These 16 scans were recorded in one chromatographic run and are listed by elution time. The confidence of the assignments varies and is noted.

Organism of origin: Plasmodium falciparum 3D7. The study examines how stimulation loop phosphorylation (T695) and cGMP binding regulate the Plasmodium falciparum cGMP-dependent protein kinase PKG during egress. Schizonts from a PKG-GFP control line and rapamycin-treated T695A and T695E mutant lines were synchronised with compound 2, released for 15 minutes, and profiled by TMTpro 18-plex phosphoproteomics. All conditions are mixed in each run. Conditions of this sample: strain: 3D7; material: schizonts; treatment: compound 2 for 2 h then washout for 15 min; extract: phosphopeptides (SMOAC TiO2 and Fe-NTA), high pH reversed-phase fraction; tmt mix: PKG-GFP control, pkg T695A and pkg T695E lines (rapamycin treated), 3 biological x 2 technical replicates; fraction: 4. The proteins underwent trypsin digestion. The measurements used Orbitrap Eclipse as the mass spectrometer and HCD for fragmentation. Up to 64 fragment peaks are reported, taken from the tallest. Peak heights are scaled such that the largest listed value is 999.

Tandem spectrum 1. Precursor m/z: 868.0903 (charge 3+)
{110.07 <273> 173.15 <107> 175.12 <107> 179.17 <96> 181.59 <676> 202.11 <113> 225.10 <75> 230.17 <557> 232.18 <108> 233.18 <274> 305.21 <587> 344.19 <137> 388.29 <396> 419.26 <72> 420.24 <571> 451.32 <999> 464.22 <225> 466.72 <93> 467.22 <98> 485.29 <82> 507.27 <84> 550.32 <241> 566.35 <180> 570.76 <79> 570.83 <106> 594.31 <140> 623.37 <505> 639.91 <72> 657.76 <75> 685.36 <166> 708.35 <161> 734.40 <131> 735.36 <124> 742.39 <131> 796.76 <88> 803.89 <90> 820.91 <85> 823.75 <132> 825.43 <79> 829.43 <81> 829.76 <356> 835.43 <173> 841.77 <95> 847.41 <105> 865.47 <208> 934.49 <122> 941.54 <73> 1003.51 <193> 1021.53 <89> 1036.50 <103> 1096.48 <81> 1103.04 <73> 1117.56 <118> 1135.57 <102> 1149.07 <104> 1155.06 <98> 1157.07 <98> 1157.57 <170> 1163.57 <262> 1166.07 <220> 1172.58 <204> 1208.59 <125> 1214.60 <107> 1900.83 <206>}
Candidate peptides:
1. (tmtpro)-DSSNK(tmtpro)NDNSS(ph)NQGDK(tmtpro) | highly likely, 90%
2. (tmtpro)-DSSNK(tmtpro)NDNS(ph)SNQGDK(tmtpro) | less likely, 10%
These differ only in where the modification sits.
Peak annotations, taking the likeliest candidate: 305.21: cleaved tag, 420.24: b1, 451.32: y1, 507.27: b2, 566.35: y2, 570.83: b5^2, 594.31: b3, 623.37: y3, 685.36: b7^2, 708.35: b4, 734.40: y4-17, 742.39: b8^2, 835.43: prec-98^3, 865.47: y5, 934.49: y6-98, 1021.53: y7-98, 1135.57: y8-98

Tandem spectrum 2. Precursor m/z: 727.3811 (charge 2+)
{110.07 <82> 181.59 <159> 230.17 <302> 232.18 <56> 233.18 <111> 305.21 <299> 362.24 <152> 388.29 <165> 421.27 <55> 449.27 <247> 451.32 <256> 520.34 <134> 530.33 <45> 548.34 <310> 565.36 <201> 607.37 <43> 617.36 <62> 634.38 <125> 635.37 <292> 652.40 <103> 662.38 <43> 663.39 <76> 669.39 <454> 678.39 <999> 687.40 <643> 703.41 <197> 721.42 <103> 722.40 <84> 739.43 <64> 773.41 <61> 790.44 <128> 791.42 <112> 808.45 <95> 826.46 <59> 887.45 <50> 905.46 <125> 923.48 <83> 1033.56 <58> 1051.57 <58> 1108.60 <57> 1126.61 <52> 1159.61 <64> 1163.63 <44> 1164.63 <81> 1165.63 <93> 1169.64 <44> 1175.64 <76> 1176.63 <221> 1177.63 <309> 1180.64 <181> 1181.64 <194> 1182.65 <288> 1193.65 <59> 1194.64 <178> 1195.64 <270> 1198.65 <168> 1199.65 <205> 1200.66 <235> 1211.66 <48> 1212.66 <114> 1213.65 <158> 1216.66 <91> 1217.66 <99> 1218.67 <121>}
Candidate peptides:
1. (tmtpro)-GSVSSS(ph)NK(tmtpro) | more likely than not, 70%
2. (tmtpro)-GSVS(ph)SSNK(tmtpro) | less likely, 15%
3. (tmtpro)-GSVSS(ph)SNK(tmtpro) | less likely, 10%
These differ only in where the modification sits.
Peak annotations, taking the likeliest candidate: 305.21: cleaved tag, 362.24: b1, 421.27: a2, 449.27: b2, 451.32: y1, 520.34: a3, 530.33: b3-18, 548.34: b3, 565.36: y2, 607.37: a4, 617.36: b4-18, 634.38: y3-98, 635.37: b4, 678.39: prec-98^2, 721.42: y4-98, 722.40: b5, 791.42: b6-98, 808.45: y5-98, 905.46: b7-98

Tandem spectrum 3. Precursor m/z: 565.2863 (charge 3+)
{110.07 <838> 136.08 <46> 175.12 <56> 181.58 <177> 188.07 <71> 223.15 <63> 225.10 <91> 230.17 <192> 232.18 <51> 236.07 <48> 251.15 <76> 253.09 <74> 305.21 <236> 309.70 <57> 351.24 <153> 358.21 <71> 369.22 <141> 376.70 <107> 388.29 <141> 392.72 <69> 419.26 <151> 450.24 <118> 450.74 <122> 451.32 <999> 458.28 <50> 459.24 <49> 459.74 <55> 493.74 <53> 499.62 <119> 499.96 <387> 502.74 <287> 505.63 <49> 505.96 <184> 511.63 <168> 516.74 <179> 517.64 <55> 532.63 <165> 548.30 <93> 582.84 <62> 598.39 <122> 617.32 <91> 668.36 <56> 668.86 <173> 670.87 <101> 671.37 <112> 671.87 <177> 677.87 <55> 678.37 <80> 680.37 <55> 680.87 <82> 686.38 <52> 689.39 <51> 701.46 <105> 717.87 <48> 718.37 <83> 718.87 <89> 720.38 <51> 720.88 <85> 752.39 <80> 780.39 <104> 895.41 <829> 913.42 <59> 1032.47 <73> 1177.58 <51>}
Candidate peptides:
1. (tmtpro)-NES(ph)YDHLK(tmtpro) | highly likely, 95%
Peak annotations: 110.07: immonium H, 136.08: immonium Y, 223.15: int(HL-28), 225.10: int(DH-28), 251.15: int(HL), 253.09: int(DH), 305.21: cleaved tag, 351.24: y3^2, 419.26: b1, 451.32: y1, 516.74: b6-98^2, 532.63: prec-98^3, 548.30: b2, 617.32: b3-98, 701.46: y3, 780.39: b4-98, 895.41: b5-98, 1032.47: b6-98

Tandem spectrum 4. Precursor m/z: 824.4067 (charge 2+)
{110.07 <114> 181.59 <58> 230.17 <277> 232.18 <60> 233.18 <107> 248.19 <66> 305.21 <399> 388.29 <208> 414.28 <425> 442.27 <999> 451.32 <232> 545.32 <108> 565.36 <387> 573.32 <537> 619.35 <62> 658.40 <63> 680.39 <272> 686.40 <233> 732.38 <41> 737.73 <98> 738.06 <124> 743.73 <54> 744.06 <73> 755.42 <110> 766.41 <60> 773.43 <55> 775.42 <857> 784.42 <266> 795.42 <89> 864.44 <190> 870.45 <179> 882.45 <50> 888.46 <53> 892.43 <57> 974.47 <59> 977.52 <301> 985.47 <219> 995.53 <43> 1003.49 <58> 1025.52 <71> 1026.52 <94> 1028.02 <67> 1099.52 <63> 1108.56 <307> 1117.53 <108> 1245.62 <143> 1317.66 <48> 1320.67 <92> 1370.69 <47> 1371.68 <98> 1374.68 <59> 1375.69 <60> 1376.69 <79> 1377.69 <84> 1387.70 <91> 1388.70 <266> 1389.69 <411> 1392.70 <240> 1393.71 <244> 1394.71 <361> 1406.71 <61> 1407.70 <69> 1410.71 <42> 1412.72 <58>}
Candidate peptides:
1. (tmtpro)-HMLS(ph)DDNK(tmtpro) | almost certain, 99%
Peak annotations: 110.07: immonium H, 305.21: cleaved tag, 414.28: a1, 442.27: b1, 451.32: y1, 545.32: a2, 565.36: y2, 573.32: b2, 658.40: a3, 680.39: y3, 686.40: b3, 755.42: b4-98, 775.42: prec-98^2, 795.42: y4, 864.44: y5-98, 870.45: b5-98, 977.52: y6-98, 985.47: b6-98, 1099.52: b7-98, 1108.56: y7-98

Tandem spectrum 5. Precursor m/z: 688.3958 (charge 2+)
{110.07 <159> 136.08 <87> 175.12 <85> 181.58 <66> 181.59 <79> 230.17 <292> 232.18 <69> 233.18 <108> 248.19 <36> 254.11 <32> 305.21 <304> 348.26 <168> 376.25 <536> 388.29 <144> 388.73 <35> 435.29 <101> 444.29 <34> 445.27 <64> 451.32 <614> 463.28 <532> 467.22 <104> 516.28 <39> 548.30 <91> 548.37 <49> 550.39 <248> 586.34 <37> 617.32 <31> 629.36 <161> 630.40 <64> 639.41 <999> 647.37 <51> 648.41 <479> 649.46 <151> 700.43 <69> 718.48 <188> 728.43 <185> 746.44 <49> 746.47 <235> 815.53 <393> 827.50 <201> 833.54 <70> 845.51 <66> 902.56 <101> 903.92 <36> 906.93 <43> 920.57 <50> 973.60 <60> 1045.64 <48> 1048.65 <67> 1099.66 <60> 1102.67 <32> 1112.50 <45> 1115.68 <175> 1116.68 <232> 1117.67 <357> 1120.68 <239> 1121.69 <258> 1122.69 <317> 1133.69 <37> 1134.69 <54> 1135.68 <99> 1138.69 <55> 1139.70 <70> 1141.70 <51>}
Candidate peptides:
1. (tmtpro)-ASPS(ph)VVK(tmtpro) | almost certain, 99%
Peak annotations: 305.21: cleaved tag, 348.26: a1, 376.25: b1, 435.29: a2, 445.27: b2-18, 451.32: y1, 463.28: b2, 550.39: y2, 629.36: b4-98, 639.41: prec-98^2, 649.46: y3, 718.48: y4-98, 728.43: b5-98, 815.53: y5-98, 827.50: b6-98, 902.56: y6-98

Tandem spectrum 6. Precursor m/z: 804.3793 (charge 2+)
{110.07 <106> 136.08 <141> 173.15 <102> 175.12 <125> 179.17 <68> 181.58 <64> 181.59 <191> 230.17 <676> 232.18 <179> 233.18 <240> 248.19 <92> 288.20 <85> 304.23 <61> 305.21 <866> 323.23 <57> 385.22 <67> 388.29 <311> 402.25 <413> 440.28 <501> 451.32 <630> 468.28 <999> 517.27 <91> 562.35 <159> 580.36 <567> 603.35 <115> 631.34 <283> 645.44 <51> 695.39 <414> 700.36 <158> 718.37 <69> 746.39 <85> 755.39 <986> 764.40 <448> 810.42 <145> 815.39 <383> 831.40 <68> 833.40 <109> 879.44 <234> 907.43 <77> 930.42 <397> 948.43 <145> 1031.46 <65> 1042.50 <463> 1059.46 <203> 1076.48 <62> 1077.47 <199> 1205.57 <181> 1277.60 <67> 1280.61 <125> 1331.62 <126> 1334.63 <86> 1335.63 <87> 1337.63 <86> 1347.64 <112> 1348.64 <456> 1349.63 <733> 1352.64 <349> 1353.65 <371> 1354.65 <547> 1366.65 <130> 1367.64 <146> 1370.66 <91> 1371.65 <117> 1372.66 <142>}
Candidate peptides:
1. (tmtpro)-YYS(ph)DDEK(tmtpro) | almost certain, 99%
Peak annotations: 136.08: immonium Y, 305.21: cleaved tag, 440.28: a1, 451.32: y1, 468.28: b1, 562.35: y2-18, 580.36: y2, 603.35: a2, 631.34: b2, 695.39: y3, 700.36: b3-98, 755.39: prec-98^2, 810.42: y4, 815.39: b4-98, 879.44: y5-98, 930.42: b5-98, 1042.50: y6-98, 1059.46: b6-98

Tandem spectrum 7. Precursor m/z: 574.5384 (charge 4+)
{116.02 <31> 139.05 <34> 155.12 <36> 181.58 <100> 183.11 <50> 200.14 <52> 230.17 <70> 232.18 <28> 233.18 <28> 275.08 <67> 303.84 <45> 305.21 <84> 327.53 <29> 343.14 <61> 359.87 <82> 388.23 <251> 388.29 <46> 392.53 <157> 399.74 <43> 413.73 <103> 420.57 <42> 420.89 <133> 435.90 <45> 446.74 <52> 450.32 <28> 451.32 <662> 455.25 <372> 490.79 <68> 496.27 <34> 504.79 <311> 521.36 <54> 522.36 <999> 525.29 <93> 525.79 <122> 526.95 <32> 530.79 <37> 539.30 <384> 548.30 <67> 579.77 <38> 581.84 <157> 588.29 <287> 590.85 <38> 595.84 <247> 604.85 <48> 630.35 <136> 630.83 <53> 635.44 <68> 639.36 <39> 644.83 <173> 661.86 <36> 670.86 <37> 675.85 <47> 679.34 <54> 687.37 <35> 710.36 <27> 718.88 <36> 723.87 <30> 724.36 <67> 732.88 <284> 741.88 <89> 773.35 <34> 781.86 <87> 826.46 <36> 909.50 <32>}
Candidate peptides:
1. (tmtpro)-NRNHT(ph)VS(ph)LC(cam)NIAK(tmtpro) | almost certain, 99%
Peak annotations: 275.08: int(C(cam)N), 305.21: cleaved tag, 413.73: b4^2, 451.32: y1, 504.79: b6-98^2, 522.36: y2, 588.29: b7-98^2, 635.44: y3, 781.86: b10-98^2, 826.46: b4

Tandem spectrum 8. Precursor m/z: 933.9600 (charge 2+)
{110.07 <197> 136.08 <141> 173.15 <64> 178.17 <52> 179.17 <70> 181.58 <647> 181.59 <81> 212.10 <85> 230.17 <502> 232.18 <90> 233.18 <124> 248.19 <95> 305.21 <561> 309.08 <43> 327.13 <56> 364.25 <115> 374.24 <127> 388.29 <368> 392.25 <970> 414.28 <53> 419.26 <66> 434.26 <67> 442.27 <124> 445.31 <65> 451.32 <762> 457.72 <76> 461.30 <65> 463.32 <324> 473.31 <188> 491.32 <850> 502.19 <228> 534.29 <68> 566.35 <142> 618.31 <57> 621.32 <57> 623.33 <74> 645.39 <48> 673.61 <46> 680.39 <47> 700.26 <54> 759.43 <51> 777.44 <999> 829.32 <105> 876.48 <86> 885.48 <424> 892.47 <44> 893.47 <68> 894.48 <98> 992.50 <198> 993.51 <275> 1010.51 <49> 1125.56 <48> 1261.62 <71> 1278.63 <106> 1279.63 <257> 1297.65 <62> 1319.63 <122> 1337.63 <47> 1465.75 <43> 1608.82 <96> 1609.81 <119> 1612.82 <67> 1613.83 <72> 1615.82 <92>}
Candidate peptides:
1. (tmtpro)-SVPGS(ph)YDPNDK(tmtpro) | almost certain, 99%
Peak annotations: 136.08: immonium Y, 212.10: int(PN), 305.21: cleaved tag, 327.13: int(DPN), 364.25: a1, 392.25: b1, 451.32: y1, 463.32: a2, 473.31: b2-18, 491.32: b2, 566.35: y2, 645.39: b4, 680.39: y3, 759.43: y4-18, 777.44: y4, 892.47: y5, 992.50: b7-98, 1278.63: y9-98

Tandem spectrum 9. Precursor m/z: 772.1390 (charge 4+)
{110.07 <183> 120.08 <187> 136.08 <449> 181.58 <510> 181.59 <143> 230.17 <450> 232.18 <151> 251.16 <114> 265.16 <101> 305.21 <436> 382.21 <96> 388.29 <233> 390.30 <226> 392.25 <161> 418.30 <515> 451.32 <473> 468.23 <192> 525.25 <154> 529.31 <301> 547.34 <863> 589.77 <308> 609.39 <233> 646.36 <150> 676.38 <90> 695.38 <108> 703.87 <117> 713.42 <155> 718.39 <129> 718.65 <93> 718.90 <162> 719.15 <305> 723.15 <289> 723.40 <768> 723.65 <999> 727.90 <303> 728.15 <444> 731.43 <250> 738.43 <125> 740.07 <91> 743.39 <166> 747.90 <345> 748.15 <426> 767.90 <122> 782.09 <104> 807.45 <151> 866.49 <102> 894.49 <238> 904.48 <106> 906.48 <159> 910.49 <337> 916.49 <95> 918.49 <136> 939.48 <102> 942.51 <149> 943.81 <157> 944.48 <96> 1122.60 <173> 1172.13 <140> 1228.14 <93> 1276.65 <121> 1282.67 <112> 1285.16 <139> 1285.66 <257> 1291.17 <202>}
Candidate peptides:
1. (tmtpro)-IEPSYIDSTS(ph)K(tmtpro)RDS(ph)EGTK(tmtpro) | about even, 45%
2. (tmtpro)-IEPSYIDS(ph)TSK(tmtpro)RDS(ph)EGTK(tmtpro) | less likely, 25%
3. (tmtpro)-IEPSYIDST(ph)SK(tmtpro)RDS(ph)EGTK(tmtpro) | less likely, 20%
These differ only in where the modification sits.
Peak annotations, taking the likeliest candidate: 136.08: immonium Y, 305.21: cleaved tag, 390.30: a1, 418.30: b1, 451.32: y1, 547.34: b2, 609.39: y3, 713.42: b4-18, 731.43: b4, 738.43: y4, 807.45: y5-98, 866.49: a5, 894.49: b5, 1122.60: b7

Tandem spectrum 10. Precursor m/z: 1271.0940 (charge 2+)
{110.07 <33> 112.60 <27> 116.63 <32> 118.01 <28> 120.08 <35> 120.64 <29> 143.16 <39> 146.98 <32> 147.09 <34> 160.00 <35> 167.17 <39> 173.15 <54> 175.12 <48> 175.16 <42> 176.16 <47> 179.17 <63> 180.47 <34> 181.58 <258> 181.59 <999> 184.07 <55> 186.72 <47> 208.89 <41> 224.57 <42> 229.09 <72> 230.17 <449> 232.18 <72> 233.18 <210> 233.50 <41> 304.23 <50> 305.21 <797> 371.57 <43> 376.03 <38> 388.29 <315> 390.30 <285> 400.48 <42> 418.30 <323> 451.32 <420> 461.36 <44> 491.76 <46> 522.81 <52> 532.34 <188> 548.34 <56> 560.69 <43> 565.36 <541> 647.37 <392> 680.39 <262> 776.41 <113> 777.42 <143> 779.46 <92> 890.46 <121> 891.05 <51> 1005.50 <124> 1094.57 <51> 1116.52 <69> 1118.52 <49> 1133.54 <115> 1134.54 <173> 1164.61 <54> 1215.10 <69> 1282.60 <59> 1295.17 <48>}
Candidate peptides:
1. (tmtpro)-LNDENNEFS(ph)SNNVDNK(tmtpro) | highly likely, 95%
Peak annotations: 120.08: immonium F, 305.21: cleaved tag, 390.30: a1, 418.30: b1, 451.32: y1, 532.34: b2, 548.34: y2-17, 565.36: y2, 647.37: b3, 680.39: y3, 776.41: b4, 779.46: y4, 890.46: b5, 1094.57: y7, 1116.52: b7-17, 1133.54: b7

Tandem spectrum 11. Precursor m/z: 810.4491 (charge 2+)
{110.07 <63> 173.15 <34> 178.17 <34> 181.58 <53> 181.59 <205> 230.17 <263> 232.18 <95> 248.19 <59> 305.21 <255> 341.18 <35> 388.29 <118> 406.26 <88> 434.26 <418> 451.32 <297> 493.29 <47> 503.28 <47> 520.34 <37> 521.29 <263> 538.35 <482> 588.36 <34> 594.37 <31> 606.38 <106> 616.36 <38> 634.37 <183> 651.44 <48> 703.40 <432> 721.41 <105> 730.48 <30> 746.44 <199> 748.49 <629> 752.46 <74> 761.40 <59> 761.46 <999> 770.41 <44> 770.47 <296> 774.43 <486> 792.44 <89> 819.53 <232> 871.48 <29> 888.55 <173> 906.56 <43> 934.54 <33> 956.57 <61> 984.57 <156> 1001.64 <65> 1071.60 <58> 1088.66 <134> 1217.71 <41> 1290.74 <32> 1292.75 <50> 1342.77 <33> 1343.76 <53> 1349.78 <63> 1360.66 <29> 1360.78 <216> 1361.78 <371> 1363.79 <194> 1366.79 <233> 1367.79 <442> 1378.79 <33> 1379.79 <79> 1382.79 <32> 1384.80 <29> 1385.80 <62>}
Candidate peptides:
1. (tmtpro)-ESLS(ph)APISK(tmtpro) | almost certain, 99%
Peak annotations: 305.21: cleaved tag, 406.26: a1, 434.26: b1, 451.32: y1, 493.29: a2, 503.28: b2-18, 520.34: y2-18, 521.29: b2, 538.35: y2, 606.38: a3, 616.36: b3-18, 634.37: b3, 651.44: y3, 703.40: b4-98, 730.48: y4-18, 748.49: y4, 761.46: prec-98^2, 774.43: b5-98, 819.53: y5, 871.48: b6-98, 888.55: y6-98, 984.57: b7-98, 1001.64: y7-98, 1071.60: b8-98, 1088.66: y8-98

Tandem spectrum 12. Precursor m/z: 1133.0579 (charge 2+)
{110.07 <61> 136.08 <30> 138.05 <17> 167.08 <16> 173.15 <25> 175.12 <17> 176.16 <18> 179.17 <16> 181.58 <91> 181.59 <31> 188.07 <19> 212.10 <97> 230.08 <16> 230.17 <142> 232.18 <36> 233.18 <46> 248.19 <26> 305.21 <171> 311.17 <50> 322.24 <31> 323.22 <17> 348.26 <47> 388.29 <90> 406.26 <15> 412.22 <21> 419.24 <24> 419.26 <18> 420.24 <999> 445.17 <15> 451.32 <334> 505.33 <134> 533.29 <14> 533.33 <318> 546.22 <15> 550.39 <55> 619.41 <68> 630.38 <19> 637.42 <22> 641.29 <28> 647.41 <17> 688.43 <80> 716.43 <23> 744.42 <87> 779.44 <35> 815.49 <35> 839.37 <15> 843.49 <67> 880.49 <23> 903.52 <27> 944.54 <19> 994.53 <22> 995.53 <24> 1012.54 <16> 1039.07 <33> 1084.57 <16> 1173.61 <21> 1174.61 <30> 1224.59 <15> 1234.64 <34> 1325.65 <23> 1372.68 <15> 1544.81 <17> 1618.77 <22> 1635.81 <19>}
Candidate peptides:
1. (tmtpro)-DIPNVTNDNTC(cam)S(ph)VK(tmtpro) | about even, 55%
2. (tmtpro)-DIPNVTNDNT(ph)C(cam)SVK(tmtpro) | about even, 40%
These differ only in where the modification sits.
Peak annotations, taking the likeliest candidate: 212.10: int(PN), 230.08: int(ND), 305.21: cleaved tag, 311.17: int(PNV), 412.22: int(PNVT), 420.24: b1, 445.17: int(TNDN), 451.32: y1, 505.33: a2, 533.33: b2, 550.39: y2, 619.41: y3-98, 630.38: b3, 641.29: int(PNVTND), 716.43: a4, 744.42: b4, 779.44: y4-98, 815.49: a5, 843.49: b5, 880.49: y5-98, 944.54: b6, 994.53: y6-98, 995.53: y6-98 iso1, 1173.61: b8

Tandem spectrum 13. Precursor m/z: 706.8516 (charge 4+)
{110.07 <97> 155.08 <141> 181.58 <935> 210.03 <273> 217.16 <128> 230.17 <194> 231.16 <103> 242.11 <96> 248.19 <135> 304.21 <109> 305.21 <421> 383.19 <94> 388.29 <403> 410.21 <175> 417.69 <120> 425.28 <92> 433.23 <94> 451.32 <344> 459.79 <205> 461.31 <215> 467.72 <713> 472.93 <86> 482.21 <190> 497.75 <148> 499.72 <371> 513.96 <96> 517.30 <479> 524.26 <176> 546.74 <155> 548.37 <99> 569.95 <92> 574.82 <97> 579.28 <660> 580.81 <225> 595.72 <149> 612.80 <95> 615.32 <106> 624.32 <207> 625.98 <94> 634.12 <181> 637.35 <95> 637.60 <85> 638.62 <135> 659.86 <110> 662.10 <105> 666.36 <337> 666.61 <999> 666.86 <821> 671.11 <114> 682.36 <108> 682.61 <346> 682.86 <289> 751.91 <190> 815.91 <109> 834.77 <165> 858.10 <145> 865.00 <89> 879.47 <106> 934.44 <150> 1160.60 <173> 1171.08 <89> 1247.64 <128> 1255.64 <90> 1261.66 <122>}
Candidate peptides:
1. (tmtpro)-RM(ox)C(cam)DDLLSPGIDDS(ph)IERK(tmtpro) | almost certain, 99%
Peak annotations: 231.16: b1^2, 304.21: y2^2, 305.21: cleaved tag, 425.28: y4^2, 451.32: y1, 459.79: y5-98^2, 499.72: b5^2, 517.30: y6-98^2, 574.82: y7-98^2, 612.80: b7^2, 659.86: y9-98^2, 682.36: prec-98^4, 751.91: y11-98^2, 865.00: y13-98^2, 934.44: b5-64, 1160.60: b7-64, 1247.64: b8-64

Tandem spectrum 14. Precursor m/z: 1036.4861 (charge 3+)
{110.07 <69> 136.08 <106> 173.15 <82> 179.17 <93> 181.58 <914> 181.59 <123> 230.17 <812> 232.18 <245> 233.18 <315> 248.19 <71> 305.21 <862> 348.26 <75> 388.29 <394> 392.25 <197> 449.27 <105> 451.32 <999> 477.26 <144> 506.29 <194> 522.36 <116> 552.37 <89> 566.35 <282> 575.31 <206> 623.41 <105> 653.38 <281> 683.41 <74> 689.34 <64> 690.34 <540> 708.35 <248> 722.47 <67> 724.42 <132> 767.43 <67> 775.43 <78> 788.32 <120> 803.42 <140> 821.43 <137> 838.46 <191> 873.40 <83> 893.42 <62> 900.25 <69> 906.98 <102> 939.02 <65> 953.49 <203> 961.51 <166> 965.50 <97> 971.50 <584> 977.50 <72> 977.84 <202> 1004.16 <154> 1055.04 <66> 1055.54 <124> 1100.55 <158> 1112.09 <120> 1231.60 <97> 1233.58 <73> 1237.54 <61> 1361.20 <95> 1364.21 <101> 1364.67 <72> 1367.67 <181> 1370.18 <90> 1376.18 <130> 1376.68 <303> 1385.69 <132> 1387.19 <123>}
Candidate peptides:
1. (tmtpro)-SNS(ph)DIYS(ph)ESQK(tmtpro)FDNASDK(tmtpro) | about even, 60%
2. (tmtpro)-SNS(ph)DIYSES(ph)QK(tmtpro)FDNASDK(tmtpro) | less likely, 30%
3. (tmtpro)-SNS(ph)DIY(ph)SESQK(tmtpro)FDNASDK(tmtpro) | less likely, 5%
These differ only in where the modification sits.
Peak annotations, taking the likeliest candidate: 136.08: immonium Y, 305.21: cleaved tag, 392.25: b1, 451.32: y1, 506.29: b2, 566.35: y2, 575.31: b3-98, 653.38: y3, 690.34: b4-98, 724.42: y4, 788.32: b4, 803.42: b5-98, 821.43: y5-17, 838.46: y5, 953.49: y6, 1055.04: y13-98^2, 1055.54: y13-98^2 iso1, 1100.55: y7

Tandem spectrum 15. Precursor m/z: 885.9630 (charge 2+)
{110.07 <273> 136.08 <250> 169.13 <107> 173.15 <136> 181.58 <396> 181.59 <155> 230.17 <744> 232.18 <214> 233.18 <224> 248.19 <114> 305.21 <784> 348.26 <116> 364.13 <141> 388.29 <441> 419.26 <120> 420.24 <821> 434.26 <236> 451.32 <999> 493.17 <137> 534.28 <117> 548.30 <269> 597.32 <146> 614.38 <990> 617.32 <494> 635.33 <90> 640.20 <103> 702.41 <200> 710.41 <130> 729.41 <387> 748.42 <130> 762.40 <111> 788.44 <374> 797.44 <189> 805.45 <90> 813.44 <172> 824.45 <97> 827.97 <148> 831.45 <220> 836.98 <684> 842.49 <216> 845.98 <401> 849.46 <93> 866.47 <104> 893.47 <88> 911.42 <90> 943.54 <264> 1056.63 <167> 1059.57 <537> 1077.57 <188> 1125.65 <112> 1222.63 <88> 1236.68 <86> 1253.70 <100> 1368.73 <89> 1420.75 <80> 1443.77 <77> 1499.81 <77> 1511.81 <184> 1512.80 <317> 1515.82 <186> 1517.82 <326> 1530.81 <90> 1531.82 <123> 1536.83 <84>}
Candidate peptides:
1. (tmtpro)-DQS(ph)LTLDYK(tmtpro) | highly likely, 95%
Peak annotations: 136.08: immonium Y, 305.21: cleaved tag, 420.24: b1, 451.32: y1, 548.30: b2, 614.38: y2, 617.32: b3-98, 729.41: y3, 831.45: b5-98, 836.98: prec-98^2, 842.49: y4, 911.42: b5-18, 943.54: y5, 1056.63: y6, 1059.57: b7-98, 1125.65: y7-98, 1222.63: b8-98, 1253.70: y8-98

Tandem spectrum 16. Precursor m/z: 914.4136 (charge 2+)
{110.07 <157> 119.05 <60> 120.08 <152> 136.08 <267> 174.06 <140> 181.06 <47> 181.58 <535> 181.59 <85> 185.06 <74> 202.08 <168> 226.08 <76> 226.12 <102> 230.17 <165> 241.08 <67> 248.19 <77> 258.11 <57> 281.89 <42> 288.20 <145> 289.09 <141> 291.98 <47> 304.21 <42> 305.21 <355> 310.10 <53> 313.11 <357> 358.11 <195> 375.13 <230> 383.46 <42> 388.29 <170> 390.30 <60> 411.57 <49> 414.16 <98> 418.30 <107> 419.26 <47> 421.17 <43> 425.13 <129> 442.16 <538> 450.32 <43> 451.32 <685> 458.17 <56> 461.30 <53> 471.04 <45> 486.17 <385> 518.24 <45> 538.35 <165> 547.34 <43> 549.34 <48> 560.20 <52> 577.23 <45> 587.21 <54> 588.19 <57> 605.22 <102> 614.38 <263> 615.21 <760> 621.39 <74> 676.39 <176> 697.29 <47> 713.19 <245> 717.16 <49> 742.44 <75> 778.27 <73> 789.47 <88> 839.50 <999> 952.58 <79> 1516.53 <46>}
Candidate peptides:
1. (ac)-MDS(ph)QEYIPQYK(tmtpro) | almost certain, 99%
Peak annotations: 136.08: immonium Y, 174.06: b1, 226.12: int(PQ), 258.11: int(QE), 289.09: b2, 305.21: cleaved tag, 358.11: b3-98, 421.17: int(QEY), 451.32: y1, 486.17: b4-98, 614.38: y2, 615.21: b5-98, 713.19: b5, 742.44: y3, 778.27: b6-98, 839.50: y4, 952.58: y5